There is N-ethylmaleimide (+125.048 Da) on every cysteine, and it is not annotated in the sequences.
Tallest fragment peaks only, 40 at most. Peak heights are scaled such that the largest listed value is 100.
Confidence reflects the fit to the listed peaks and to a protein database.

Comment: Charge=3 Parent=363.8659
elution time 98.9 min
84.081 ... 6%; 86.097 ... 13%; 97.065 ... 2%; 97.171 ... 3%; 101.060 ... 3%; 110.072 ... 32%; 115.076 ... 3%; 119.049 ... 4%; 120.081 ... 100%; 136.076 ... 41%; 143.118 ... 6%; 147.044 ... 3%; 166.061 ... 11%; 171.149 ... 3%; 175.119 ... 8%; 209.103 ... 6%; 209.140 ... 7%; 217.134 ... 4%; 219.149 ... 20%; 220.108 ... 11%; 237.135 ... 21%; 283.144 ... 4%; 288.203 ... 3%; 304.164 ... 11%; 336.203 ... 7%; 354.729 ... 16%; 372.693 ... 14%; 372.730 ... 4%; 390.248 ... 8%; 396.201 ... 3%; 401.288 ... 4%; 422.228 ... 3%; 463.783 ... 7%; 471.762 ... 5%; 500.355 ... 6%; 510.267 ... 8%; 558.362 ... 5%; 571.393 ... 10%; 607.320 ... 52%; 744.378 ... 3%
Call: FVVHPFSTR (prob. 99%)
Modifications: none | Elemental formula: C52H76N14O12 | Calculated mass: 1088.5767 Da | Precursor mass error: -0.8 ppm | Precursor neutral mass: 1088.576 Da | Residues whose order the peaks leave open: F6-T8
Assigned peaks: 175.119: y1 +R, 510.267: y4 +FST, 607.320: y5 +P, 304.164: y5²⁺, 744.378: y6 +H, 372.693: y6²⁺, 422.228: y7²⁺ +V, 471.762: y8²⁺ +V, 219.149: a2, 209.140: VH-CO internal, 237.135: VH internal, 336.203: VVH internal, 110.072: imm H, 120.081: imm F

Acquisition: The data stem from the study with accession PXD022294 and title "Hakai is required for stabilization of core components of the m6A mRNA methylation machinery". The specimen is from Drosophila melanogaster. The sample: strain: S2R+; material: cells; genotype: control knockdown (lacZ dsRNA). Digestion enzyme: trypsin. Run on Q Exactive Plus, fragmented with HCD.